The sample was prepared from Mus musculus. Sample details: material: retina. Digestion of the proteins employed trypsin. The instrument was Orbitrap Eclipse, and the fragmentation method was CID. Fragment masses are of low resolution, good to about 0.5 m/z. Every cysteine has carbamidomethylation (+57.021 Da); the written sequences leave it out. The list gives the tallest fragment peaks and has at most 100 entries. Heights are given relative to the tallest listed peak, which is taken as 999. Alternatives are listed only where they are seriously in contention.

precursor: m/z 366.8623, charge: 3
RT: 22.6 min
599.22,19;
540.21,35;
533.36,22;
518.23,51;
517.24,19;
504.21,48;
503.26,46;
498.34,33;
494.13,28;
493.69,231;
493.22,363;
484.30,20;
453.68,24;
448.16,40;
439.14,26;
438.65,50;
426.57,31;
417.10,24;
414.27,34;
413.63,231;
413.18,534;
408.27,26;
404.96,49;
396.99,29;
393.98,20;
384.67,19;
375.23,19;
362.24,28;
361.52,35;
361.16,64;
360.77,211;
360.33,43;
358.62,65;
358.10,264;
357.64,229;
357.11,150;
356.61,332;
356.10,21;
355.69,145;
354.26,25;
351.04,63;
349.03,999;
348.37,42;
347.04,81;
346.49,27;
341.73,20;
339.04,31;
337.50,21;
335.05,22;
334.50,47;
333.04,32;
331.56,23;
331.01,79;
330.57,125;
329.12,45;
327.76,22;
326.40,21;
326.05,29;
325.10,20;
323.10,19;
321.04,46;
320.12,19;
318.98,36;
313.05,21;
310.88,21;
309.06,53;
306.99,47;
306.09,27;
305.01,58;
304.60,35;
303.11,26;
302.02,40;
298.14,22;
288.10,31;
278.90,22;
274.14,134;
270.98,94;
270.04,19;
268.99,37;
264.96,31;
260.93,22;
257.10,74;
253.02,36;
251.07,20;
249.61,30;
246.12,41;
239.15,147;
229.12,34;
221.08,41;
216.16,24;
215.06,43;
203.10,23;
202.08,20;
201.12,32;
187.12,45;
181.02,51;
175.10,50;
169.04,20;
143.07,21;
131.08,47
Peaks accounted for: 175.10 [y1 +R], 413.18 [y7^2+], 493.22 [y8^2+ +C], 274.14 [b2 +LC], 357.11 [b3-H2O], 347.04 [a3]
Leading candidate: LCTILHADR [confident]
Modifications: only the fixed ones
Precursor error: -0.1 ppm
Matched intensity: 18%
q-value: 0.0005
Species: Mus musculus
Observed mass: 1097.565 Da